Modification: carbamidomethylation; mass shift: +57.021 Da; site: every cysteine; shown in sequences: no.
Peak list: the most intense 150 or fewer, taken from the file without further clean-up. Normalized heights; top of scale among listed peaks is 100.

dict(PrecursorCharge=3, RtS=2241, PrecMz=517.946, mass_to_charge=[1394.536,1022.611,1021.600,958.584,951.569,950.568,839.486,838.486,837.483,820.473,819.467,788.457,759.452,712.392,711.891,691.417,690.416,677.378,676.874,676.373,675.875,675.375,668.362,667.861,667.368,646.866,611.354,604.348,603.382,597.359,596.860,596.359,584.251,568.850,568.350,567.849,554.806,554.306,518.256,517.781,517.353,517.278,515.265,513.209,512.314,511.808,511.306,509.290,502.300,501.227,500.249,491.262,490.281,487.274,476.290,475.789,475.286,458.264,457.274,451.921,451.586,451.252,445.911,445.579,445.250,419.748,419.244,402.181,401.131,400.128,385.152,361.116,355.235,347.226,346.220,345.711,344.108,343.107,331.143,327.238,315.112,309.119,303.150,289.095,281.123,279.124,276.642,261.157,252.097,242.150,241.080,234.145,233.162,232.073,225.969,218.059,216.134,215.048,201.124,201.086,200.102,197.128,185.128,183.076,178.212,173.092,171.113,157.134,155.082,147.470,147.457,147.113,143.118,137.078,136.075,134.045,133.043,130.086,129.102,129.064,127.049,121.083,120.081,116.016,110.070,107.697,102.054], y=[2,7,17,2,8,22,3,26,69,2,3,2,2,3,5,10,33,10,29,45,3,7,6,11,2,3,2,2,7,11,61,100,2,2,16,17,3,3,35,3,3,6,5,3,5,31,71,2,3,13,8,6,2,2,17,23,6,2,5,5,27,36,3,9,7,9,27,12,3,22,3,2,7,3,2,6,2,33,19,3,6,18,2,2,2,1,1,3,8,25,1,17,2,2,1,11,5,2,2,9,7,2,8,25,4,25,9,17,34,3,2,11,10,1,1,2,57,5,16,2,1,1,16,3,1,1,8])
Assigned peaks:
y1	147.113
y2	234.145
y3	347.226
y4	475.286
y5	603.382
y6	690.416
y6²⁺	345.711
y7	837.483
y7²⁺	419.244
y8	950.568
y8²⁺	475.789
y9	1021.600
y9²⁺	511.306
y10²⁺	567.849
y11²⁺	596.359
y12²⁺	676.373
y12³⁺	451.252
y13²⁺	711.891
b2	201.086
b3	361.116
y1-H2O	129.102
y1-NH3	130.086
y2-H2O	216.134
y4-H2O	457.274
y4-NH3	458.264
y7-H2O	819.467
y9-H2O²⁺	502.300
y12-H2O²⁺	667.368
y12-NH3²⁺	667.861
b2-H2O	183.076
b3-H2O	343.107
b4-H2O	400.128
b5-H2O	513.209
b6-H2O	584.251
a1	102.054
a2	173.092
internal-GL-CO	143.118
internal-LA-CO	157.134
internal-GL	171.113
internal-LA	185.128
internal-IS	201.124
internal-CG	218.059
internal-AC	232.073
internal-IF-CO	233.162
internal-QI	242.150
internal-IF	261.157
internal-ACG	289.095
internal-CGL	331.143
internal-GLAI	355.235
internal-ACGL	402.181
internal-IFSK	476.290
internal-FSKQ	491.262
imm F	120.081
imm C(cam)	133.043
imm F 13C	121.083
imm C(cam) 13C	134.045
b3-H2O 13C	344.108
b4-H2O 13C	401.131
y7²⁺ 13C	419.748
y12³⁺ 13C	451.586
y12³⁺ 13C2	451.921
y9²⁺ 13C	511.808
y9²⁺ 13C2	512.314
y10²⁺ 13C	568.350
y10²⁺ 13C2	568.850
y11²⁺ 13C	596.860
y11²⁺ 13C2	597.359
y12-NH3²⁺ 13C	668.362
y12²⁺ 13C	676.874
y12²⁺ 13C2	677.378
y6 13C	691.417
y13²⁺ 13C	712.392
y7-H2O 13C	820.473
y7 13C	838.486
y7 13C2	839.486
y8 13C	951.569
y9 13C	1022.611
What it could be:
  EACGLAIFSKQISK: 99%
Chemical formula: C68H114N18O21S
Theoretical neutral mass: 1550.8127 Da
Explained intensity: 83%
Bonds covered: 13 of 13
Order taken from the database: none

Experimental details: Recorded for this sample: run type: standard; material: synthetic tryptic peptide pool. Setup: Orbitrap Fusion ETD, HCD. The sample consists of synthetic peptides.